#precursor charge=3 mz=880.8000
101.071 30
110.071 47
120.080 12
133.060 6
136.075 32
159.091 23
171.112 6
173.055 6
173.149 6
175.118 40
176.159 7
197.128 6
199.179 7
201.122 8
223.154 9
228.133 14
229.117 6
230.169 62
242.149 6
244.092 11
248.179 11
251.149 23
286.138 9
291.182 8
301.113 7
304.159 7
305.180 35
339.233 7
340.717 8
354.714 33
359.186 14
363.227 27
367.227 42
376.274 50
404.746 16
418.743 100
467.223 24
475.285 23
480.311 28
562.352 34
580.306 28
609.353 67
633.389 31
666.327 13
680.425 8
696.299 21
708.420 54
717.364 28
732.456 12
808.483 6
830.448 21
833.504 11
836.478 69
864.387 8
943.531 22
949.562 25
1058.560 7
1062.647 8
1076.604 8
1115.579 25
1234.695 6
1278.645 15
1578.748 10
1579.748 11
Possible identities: {"(+229.16)-HIEVQILGDQYGN(+0.98)ILHLYER": "secure, 99%"}
Elemental formula: C117[13C]4H187N30[15N]O35; Precursor mass error: -4.9 ppm; Residues whose order the peaks leave open: G8-D9
Peak assignments:
ion	m/z
y1+	175.118
y2+	304.159
y3+	467.223
y4+	580.306
y5+	717.364
y5++	359.186
y6+	830.448
y7+	943.531
y8+	1058.560
y9+	1115.579
y10+	1278.645
y13+	1578.748
b1+	367.227
b2+	480.311
b3+	609.353
b3++	305.180
b4+	708.420
b4++	354.714
b5+	836.478
b5++	418.743
b6+	949.562
b6++	475.285
b7+	1062.647
b9+	1234.695
a1+	339.233
a4+	680.425
a5+	808.483
int LG	171.112
int GD	173.055
int EV-CO	201.122
int LH-CO	223.154
int VQ	228.133
int EV	229.117
int QI	242.149
int DQ	244.092
int LH	251.149
int LGD	286.138
int GDQ	301.113
imm(Q)	101.071
imm(H)	110.071
imm(Y)	136.075
intact tag	230.169
y13+ M+1	1579.748

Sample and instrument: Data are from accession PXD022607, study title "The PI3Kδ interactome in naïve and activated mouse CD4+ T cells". The sample is from Mus musculus. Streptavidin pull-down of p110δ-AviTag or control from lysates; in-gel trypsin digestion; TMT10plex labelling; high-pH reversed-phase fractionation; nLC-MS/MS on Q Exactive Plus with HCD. Conditions of this sample: material: CD4+ T cell blasts; extract: streptavidin affinity purification; mixed: p110δ-AviTag vs control pull-down, unstimulated vs TCR-stimulated. Digested with trypsin. The instrument was Q Exactive Plus, and the fragmentation method was HCD.